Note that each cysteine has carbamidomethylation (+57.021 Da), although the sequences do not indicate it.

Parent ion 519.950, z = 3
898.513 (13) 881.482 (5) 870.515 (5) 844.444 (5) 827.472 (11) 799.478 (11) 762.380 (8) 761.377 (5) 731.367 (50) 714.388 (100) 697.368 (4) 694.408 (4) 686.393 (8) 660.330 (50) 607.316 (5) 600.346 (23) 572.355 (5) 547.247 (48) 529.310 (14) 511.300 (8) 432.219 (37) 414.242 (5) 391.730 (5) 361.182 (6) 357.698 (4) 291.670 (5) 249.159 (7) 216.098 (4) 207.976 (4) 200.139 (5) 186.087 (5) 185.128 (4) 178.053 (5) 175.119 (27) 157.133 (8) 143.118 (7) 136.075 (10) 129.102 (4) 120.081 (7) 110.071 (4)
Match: RAISTANIALDAADR
How sure: 99%
Modifications: none
Matched intensity: 85%
Backbone bonds with an ion: 9 of 14
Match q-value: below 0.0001
Fragment assignments:
714.388 → b7
660.330 → y6
731.367 → y7
547.247 → y5
432.219 → y4
175.119 → y1
600.346 → b6
529.310 → b5
898.513 → b9
799.478 → a8
827.472 → b8
686.393 → a7
511.300 → b5-H2O
157.133 → AI-CO internal
361.182 → y3
414.242 → b8++
291.670 → b6-H2O++
844.444 → y8
186.087 → AN internal
572.355 → a6
870.515 → a9
881.482 → b9-NH3
185.128 → AI internal
697.368 → b7-NH3
357.698 → b7++

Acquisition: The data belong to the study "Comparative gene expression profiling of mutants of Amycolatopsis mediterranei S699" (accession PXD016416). This one is from Amycolatopsis mediterranei S699. Experimental condition: material: cells. The enzyme used for digestion was trypsin. Source instrument: Q Exactive.